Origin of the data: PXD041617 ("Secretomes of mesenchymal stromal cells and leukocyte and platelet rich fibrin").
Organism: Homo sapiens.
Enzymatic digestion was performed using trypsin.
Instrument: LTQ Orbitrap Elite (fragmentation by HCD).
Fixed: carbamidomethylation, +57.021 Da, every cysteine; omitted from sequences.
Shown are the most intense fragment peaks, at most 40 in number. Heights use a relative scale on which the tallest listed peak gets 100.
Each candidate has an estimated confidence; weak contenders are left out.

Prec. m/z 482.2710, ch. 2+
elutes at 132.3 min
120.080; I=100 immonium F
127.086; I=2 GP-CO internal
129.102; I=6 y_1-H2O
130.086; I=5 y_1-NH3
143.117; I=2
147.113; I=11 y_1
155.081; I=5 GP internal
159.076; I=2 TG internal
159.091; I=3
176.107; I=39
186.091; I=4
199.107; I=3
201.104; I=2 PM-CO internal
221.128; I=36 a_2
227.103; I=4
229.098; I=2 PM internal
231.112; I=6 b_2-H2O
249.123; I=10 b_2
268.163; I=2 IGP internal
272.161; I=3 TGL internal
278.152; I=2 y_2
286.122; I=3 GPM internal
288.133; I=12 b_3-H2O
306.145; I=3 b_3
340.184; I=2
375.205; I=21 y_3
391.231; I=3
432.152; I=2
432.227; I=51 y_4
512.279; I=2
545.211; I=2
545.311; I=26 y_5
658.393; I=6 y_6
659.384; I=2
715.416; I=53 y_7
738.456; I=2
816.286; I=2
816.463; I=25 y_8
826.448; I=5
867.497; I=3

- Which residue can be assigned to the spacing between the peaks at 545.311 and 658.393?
  Here the gap is 113.082, a match for leucine or isoleucine (L/I) with its residue mass of 113.084.

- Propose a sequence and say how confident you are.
  FTGLIGPMK
Certainty: 99%

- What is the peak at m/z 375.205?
  m/z 375.205 is labelled y_3, which refers to the last 3 residues (PMK), charge 1+.

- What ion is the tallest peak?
  The ion immonium F gives the peak at m/z 120.080; it corresponds to the immonium ion of phenylalanine.

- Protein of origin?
  Ceruloplasmin (CP, P00450), residues 550 to 558.